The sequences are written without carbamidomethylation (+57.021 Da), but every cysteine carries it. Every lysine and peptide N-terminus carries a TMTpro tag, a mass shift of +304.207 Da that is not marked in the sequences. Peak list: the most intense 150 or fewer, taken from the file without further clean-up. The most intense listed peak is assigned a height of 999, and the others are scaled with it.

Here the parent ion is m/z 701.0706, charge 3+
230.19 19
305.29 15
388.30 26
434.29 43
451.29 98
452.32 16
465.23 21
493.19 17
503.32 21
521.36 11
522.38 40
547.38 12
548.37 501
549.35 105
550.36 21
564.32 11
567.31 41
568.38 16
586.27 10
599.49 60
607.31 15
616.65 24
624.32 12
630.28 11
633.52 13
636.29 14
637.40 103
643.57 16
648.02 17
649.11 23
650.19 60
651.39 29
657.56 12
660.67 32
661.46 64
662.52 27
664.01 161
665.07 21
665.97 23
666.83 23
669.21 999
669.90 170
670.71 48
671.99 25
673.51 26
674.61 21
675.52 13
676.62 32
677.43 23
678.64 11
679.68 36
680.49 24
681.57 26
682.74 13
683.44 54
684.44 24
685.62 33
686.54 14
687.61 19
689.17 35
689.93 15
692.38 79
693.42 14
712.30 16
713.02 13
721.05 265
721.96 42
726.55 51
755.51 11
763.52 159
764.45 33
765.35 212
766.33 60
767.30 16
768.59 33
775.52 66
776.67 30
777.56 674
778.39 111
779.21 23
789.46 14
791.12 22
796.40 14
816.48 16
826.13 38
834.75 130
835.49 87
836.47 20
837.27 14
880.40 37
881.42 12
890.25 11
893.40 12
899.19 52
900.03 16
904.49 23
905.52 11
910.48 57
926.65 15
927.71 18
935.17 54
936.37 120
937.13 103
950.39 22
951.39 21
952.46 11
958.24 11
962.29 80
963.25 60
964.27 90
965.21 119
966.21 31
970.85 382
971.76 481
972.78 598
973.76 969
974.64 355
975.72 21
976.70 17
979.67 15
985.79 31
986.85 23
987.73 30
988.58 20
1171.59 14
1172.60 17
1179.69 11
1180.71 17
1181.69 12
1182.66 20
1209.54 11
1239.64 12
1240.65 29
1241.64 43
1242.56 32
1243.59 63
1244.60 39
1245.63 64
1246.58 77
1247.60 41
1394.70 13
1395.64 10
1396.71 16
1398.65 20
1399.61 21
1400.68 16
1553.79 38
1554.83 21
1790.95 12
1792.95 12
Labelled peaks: [(451.29, "y1"), (452.32, "y1+i"), (503.32, "b2-H2O"), (548.37, "y2"), (549.35, "y2+i"), (599.49, "b5²⁺"), (650.19, "b3"), (651.39, "b3+i"), (661.46, "y3"), (662.52, "y3+i"), (664.01, "b6²⁺"), (669.21, "y6²⁺"), (721.05, "b7²⁺"), (726.55, "y7²⁺"), (765.35, "b4"), (766.33, "b4+i"), (775.52, "y4"), (776.67, "y4+i"), (777.56, "b8²⁺"), (791.12, "y8²⁺"), (834.75, "y9²⁺"), (904.49, "y5"), (905.52, "y5+i"), (1553.79, "b8"), (1554.83, "b8+i")]
Best match: ESEDKENLPK
How sure: confident
Modified residues: only the fixed ones | Calculated monoisotopic mass: 2100.1884 Da | Mass error: +0.7 ppm | Explained intensity: 36% | Source protein: Serine/threonine-protein phosphatase 4 regulatory subunit 3B (PPP4R3B, Q5MIZ7) | Position in protein: 756-765 | Observed mass: 2100.190 Da | Order not fixed by the main ion series: none

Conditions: Sample: Homo sapiens. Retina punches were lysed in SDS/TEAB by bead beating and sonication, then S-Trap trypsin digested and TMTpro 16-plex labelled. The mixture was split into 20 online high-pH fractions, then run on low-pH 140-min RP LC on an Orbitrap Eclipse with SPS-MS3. Experimental condition: material: retina (macular punch inferior to fovea); mixed in multiplex: post-mortem interval 12 h and 18 h, 7 donors; fraction: high pH fraction 22% acetonitrile. The enzyme used for digestion was trypsin. These are CID spectra acquired on Orbitrap Eclipse. The fragment scans are low resolution (about ±0.5 m/z).